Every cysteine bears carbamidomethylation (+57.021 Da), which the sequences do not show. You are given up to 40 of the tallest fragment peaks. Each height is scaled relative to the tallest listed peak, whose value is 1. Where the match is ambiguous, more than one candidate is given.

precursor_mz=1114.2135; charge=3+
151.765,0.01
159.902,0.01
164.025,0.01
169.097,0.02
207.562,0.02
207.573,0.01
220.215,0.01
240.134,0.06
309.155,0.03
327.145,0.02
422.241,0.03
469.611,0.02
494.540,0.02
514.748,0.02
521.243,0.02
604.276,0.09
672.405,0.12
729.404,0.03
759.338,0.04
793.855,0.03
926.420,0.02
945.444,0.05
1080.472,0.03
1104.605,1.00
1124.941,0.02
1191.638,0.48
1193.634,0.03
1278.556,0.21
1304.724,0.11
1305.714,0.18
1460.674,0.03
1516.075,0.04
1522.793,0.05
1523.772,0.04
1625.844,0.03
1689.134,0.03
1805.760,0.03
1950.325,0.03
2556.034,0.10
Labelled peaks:
672.405  y6
1104.605  y10
1191.638  y11 +S
1304.724  y12 +L
1522.793  y14 +SM
1278.556  b14
759.338  b17^2 +PAA
793.855  b18-H2O^2
169.097  int PA
240.134  int APA
Matches:
- SPAPMHGGNSSSPAPAASITSMLSPSFTPTSVIR, probability 60%
Neutral mass: 3339.619 Da

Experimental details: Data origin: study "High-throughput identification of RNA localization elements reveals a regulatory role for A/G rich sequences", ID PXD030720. Derived from Mus musculus. Experimental condition: material: RNA pull-down eluate from differentiated neuronal cell lysate; extract: desthiobiotinylated RNA affinity purification. Proteolysis: trypsin. Analysis was carried out on Q Exactive HF. Peaks come from MaxQuant's processed lists, in which most multiply charged fragments are given as 1+.